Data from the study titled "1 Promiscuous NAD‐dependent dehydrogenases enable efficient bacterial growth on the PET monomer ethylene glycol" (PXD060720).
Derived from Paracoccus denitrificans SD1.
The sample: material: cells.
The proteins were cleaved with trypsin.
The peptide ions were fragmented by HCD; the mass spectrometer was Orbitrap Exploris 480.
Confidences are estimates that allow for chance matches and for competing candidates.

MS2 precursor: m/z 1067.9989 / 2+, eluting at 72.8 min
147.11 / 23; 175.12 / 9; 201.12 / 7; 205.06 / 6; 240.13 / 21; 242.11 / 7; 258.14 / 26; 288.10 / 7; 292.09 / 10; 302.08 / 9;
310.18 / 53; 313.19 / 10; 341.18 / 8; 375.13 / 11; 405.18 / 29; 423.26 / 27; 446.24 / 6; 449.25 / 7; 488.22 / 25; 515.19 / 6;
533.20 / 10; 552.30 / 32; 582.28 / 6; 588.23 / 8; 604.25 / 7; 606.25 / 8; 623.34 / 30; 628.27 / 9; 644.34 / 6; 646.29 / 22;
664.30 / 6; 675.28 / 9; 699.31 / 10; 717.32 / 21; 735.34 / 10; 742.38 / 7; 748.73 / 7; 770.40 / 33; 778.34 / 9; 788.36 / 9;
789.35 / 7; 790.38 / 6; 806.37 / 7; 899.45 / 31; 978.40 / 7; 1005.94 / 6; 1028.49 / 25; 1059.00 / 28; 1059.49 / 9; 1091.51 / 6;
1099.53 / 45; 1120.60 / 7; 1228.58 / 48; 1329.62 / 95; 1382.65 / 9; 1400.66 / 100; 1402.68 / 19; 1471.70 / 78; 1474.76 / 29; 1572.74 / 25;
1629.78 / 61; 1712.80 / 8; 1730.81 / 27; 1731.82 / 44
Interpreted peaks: 147.11 y1, 310.18 y2, 423.26 y3, 552.30 y4, 623.34 y5, 770.40 y6, 899.45 y7, 1028.49 y8, 1099.53 y9, 1228.58 y10, 1329.62 y11, 1400.66 y12, 1471.70 y13, 1572.74 y14, 1629.78 y15, 1730.81 y16, 201.12 b2, 258.14 b3, 405.18 b4, 664.30 b7, 735.34 b8, 806.37 b9, 1382.65 y12-H2O, 1712.80 y16-H2O, 240.13 b3-H2O, 341.18 b4-CH4SO, 488.22 b5-H2O, 646.29 b7-H2O, 717.32 b8-H2O, 788.36 b9-H2O, 1059.00 precursor-H2O^2+, 1059.49 precursor-NH3^2+, 205.06 internal GM[Oxidation], 292.09 internal SGM[Oxidation], 1731.82 y16 isotope
Leading candidate: LSGM[Oxidation]TGTAATEAEEFAEIYK
Match confidence: 0.99
Modified residues: oxidation on M4
Calculated mass: 2133.9776 Da
Intensity explained: 80%
Backbone bonds with an ion: 18 of 19
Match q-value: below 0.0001
Taxon: Paracoccus denitrificans
Order taken from the database: L1-S2